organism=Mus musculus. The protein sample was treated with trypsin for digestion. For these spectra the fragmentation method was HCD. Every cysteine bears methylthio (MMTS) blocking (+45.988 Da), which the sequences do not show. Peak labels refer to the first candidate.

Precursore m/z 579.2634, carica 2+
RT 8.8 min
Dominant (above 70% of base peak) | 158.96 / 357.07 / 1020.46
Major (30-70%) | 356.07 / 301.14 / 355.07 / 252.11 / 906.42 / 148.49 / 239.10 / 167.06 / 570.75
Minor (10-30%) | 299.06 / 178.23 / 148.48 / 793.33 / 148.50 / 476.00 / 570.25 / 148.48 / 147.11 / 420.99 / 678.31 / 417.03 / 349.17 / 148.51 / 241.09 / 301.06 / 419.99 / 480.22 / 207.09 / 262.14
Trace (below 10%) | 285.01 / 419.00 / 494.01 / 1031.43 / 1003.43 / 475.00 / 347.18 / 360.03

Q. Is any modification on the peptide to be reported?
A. No, none.

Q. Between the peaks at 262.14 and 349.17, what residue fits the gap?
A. The residue mass of serine (S) is 87.03, which matches the gap of 87.03.

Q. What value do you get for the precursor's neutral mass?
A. 1156.512 Da, obtained as 2 × (m/z − 1.00728).

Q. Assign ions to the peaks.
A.
- 147.11: y1
- 252.11: b2
- 262.14: y2
- 347.18: b3-H2O
- 349.17: y3
- 480.22: b4
- 570.25: prec-H2O++
- 570.75: prec-NH3++
- 678.31: y6
- 793.33: y7
- 906.42: y8
- 1003.43: y9-NH3
- 1020.46: y9

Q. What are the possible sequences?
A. {"HNLDNSQSDK": "99%"}